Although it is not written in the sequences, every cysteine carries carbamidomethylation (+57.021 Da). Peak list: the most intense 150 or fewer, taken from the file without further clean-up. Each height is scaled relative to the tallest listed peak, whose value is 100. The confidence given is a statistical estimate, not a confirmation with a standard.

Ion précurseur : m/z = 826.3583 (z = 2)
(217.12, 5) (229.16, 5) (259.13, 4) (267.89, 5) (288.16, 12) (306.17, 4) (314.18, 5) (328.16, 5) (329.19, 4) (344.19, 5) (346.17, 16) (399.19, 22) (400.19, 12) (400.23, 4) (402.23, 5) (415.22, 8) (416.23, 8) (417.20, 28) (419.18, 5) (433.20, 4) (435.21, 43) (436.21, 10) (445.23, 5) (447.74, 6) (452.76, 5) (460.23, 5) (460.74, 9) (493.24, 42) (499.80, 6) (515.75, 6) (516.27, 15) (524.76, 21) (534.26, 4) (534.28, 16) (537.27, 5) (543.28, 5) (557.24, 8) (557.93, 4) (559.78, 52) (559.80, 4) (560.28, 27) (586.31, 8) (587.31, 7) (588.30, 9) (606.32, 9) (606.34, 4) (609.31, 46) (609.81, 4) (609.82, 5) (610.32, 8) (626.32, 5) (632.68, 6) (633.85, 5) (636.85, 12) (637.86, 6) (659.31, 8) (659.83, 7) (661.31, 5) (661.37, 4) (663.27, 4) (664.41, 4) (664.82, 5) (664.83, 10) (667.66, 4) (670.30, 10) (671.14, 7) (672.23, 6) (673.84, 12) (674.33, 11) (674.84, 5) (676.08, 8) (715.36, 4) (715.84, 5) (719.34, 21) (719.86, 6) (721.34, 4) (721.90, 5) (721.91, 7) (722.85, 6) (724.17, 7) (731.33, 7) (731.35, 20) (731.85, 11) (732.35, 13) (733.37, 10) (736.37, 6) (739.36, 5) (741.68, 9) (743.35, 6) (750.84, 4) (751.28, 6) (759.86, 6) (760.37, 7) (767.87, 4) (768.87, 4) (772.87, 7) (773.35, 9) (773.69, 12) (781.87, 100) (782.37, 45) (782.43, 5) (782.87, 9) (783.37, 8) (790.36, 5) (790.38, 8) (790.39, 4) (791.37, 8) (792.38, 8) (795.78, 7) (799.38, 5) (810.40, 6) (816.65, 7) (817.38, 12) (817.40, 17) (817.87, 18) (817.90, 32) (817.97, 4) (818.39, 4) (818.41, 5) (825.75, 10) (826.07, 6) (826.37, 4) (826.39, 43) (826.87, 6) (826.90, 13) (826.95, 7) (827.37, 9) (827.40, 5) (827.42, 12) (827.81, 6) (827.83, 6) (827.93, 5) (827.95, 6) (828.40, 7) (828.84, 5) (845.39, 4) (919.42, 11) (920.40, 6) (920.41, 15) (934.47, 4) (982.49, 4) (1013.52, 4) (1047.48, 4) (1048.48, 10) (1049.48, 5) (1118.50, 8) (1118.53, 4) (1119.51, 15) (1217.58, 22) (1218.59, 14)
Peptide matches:
  HEPEPEAEQAVEDTA [99%]
Modifications: none
Theoretical neutral mass: 1650.7009 Da
Mass error: +0.7 ppm
Share of listed intensity explained: 37%
Backbone bonds with an ion: 10 of 14
Protein's organism: Saccharomyces cerevisiae
Peptide ends: one end was not made by the enzyme
Order not shown by the fragments: H1-E4, P5-E6
Ions assigned:
- b14^2, 781.87
- b10^2, 559.78
- b11^2, 609.31
- y4, 435.21
- b4, 493.24
- y4-18, 417.20
- b11, 1217.58
- b6, 719.34
- b13^2, 731.35
- parent-18^2, 817.40
- b3-18, 346.17
- y5, 534.28
- y5-18, 516.27
- b11 13C, 1218.59
- b12^2, 673.84
- y3-18, 288.16
- b8, 919.42
- y7, 733.37
- y4 13C, 436.21
- y6-17, 588.30
- b7, 790.38
- b10, 1118.50
- b8 13C, 920.40
- y8-17, 845.39
- b9, 1047.48
- y3, 306.17
- y7-18, 715.36

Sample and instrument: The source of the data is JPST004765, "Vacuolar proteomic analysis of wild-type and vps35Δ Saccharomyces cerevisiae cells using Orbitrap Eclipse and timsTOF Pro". Biological source: Saccharomyces cerevisiae. Sample conditions: strain: BY4741; material: isolated vacuoles; genotype: vps35 deletion; time: stationary phase. The proteins underwent trypsin digestion. Fragment tolerance: 0.5 m/z.